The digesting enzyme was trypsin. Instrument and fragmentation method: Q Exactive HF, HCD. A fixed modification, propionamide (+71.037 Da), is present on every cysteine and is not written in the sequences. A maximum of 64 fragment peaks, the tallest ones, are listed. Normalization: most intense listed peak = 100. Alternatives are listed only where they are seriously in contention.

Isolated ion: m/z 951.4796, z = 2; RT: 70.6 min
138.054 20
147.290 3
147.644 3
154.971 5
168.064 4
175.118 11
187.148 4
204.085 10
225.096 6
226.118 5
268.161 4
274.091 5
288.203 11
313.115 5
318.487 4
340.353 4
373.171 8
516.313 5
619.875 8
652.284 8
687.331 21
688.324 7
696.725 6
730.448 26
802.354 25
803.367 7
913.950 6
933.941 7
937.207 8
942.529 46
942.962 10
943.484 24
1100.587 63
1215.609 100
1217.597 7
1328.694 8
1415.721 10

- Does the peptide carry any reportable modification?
  Yes, it bears deamidation on N7.

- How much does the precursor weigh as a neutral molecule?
  1900.945 Da. Working: subtract the proton mass 1.00728 from the m/z, then multiply by 2.

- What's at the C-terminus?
  R = arginine.

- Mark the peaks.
  y1+: 175.118
b2-H2O+: 226.118
y2+: 288.203
b3+: 373.171
y4+: 516.313
b6+: 687.331
y6+: 730.448
b7+: 802.354
y8+: 942.529
prec-NH3++: 942.962
y10+: 1100.587
y11+: 1215.609
y12+: 1328.694
y13+: 1415.721

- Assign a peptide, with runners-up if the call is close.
  KDENSIN[+0.9840]GTPDITVEIR (almost certain)

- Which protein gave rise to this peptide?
  Glycogen debranching enzyme (AGL, P35573), residues 791 to 807.

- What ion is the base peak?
  At m/z 1215.609: y11+, corresponding to the last 11 residues (NGTPDITVEIR), charge 1+.

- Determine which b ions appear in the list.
  b3, b6 and b7.